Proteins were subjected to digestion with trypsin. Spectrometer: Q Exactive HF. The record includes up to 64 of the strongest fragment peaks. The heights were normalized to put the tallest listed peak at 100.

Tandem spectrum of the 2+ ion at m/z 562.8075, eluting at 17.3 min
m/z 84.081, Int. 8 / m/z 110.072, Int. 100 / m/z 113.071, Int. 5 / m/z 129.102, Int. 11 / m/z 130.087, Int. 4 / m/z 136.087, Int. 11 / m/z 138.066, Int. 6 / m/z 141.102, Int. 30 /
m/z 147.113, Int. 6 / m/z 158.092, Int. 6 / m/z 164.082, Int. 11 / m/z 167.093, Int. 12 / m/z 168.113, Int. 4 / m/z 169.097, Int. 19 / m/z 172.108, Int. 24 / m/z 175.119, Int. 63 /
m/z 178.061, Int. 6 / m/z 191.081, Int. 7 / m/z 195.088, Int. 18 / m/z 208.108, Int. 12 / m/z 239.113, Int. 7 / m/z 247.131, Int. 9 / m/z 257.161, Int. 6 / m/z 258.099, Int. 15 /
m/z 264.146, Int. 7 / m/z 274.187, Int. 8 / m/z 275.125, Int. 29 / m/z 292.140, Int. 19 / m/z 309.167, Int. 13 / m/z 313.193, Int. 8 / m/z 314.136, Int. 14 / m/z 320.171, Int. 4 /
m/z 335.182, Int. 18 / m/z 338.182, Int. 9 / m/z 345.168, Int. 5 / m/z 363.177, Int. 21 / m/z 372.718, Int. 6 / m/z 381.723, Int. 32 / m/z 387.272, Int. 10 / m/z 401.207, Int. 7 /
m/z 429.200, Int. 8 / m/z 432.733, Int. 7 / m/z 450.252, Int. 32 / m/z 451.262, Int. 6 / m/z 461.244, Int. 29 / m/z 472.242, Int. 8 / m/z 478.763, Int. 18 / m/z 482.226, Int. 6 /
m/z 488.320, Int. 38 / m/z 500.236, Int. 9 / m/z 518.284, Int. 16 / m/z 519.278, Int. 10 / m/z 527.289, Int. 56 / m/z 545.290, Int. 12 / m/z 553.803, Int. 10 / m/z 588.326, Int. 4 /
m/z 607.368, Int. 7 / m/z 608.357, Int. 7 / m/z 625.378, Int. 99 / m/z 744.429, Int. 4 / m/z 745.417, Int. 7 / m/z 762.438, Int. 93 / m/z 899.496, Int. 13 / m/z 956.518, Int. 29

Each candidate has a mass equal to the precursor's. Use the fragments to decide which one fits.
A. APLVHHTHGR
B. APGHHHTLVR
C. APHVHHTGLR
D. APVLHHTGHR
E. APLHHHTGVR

Which one? B, APGHHHTLVR. Ion matches (b and y): 5 for A, 16 for B, 5 for C, 5 for D and 6 for E.

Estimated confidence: very high
Peak annotations: [(175.119, "y1"), (274.187, "y2"), (387.272, "y3"), (488.320, "y4"), (625.378, "y5"), (313.193, "y5^2+"), (762.438, "y6"), (381.723, "y6^2+"), (899.496, "y7"), (450.252, "y7^2+"), (956.518, "y8"), (478.763, "y8^2+"), (527.289, "y9^2+"), (169.097, "b2"), (363.177, "b4"), (500.236, "b5"), (158.092, "y1-NH3"), (257.161, "y2-NH3"), (607.368, "y5-H2O"), (608.357, "y5-NH3"), (744.429, "y6-H2O"), (745.417, "y6-NH3"), (372.718, "y6-H2O^2+"), (518.284, "y9-H2O^2+"), (208.108, "b3-H2O"), (345.168, "b4-H2O"), (482.226, "b5-H2O"), (141.102, "a2"), (335.182, "a4"), (472.242, "a5"), (553.803, "parent-H2O^2+"), (167.093, "int GH-CO"), (195.088, "int GH"), (239.113, "int HT"), (247.131, "int HH-CO"), (275.125, "int HH"), (292.140, "int PGH"), (429.200, "int PGHH"), (110.072, "immonium H")]